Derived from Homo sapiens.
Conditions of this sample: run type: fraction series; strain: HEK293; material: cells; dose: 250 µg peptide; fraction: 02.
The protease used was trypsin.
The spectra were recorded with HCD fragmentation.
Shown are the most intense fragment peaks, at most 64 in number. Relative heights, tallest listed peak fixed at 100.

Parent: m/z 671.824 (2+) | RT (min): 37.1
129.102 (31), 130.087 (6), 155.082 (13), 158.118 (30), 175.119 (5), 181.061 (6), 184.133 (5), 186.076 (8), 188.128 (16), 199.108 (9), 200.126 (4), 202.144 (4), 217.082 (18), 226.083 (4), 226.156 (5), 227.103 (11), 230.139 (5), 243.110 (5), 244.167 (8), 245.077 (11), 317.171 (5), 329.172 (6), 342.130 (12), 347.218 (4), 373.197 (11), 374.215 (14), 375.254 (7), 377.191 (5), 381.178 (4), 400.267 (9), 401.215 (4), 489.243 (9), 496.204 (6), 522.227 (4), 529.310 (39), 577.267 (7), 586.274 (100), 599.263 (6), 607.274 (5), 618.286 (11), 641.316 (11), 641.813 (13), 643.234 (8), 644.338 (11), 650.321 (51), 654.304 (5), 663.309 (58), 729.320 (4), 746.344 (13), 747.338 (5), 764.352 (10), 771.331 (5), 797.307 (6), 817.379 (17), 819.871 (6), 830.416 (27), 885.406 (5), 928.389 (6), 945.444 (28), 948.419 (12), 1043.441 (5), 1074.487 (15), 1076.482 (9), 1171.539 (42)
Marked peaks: [(244.167, "y2 +PK"), (400.267, "y3 +R"), (529.310, "y4 +E"), (644.338, "y5 +D"), (830.416, "y6 +W"), (945.444, "y7 +D"), (1074.487, "y8 +E"), (1171.539, "y9 +P"), (586.274, "y9++"), (129.102, "y1-H2O"), (130.087, "y1-NH3"), (226.156, "y2-H2O"), (577.267, "y9-H2O++"), (381.178, "b3-NH3"), (496.204, "b4-NH3"), (797.307, "b6-NH3"), (663.309, "precursor-NH3++"), (199.108, "int. PE-CO"), (217.082, "int. ED-CO"), (227.103, "int. PE"), (245.077, "int. ED"), (342.130, "int. PED"), (643.234, "int. PEDWD")]
Likeliest peptide: (carb)-KPEDWDERPK - 99%
Modified residues: carbamylation on the N-terminus | Calculated monoisotopic mass: 1341.6313 Da | Bond coverage: 8 of 9 | Protein: Calnexin (CANX, P27824) | Position in protein: 283-292 | Measured neutral mass: 1341.633 Da | Order not fixed by the main ion series: P9-K10